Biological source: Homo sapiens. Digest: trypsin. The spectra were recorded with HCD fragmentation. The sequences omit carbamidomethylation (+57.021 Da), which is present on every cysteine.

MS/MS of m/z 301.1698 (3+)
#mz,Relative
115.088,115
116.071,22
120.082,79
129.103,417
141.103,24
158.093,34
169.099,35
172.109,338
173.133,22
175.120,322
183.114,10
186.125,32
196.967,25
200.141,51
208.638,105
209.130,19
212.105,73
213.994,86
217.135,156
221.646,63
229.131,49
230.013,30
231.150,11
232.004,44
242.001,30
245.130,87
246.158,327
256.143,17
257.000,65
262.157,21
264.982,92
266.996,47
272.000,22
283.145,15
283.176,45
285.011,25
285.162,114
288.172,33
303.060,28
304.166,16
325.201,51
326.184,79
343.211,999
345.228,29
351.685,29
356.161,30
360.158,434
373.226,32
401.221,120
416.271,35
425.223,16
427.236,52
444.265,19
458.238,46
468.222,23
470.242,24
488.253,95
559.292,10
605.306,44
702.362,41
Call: AKPFDPAR, 0.98
Molecular formula: C41H64N12O11
Intensity explained: 65%
Protein: Breast cancer anti-estrogen resistance protein 1 (BCAR1, P56945)
Position in protein: 336-343
Taxon: Homo sapiens
Stretches of unproven order: A1-K2
Fragment ions:
y3: 343.211
internal PFD: 360.158
y3²⁺: 172.109
y2: 246.158
y1: 175.120
internal PF-CO: 217.135
internal KPFD: 488.253
internal PF: 245.130
y3-NH3: 326.184
immonium F: 120.082
b4-NH3: 427.236
y3-H2O: 325.201
b2: 200.141
y2-NH3: 229.131
y4: 458.238
y5: 605.306
y6: 702.362
internal PA: 169.099
a4: 416.271
y1-NH3: 158.093
internal KPF: 373.226
y6²⁺: 351.685
internal PA-CO: 141.103
b4: 444.265
b2-NH3: 183.114
b5: 559.292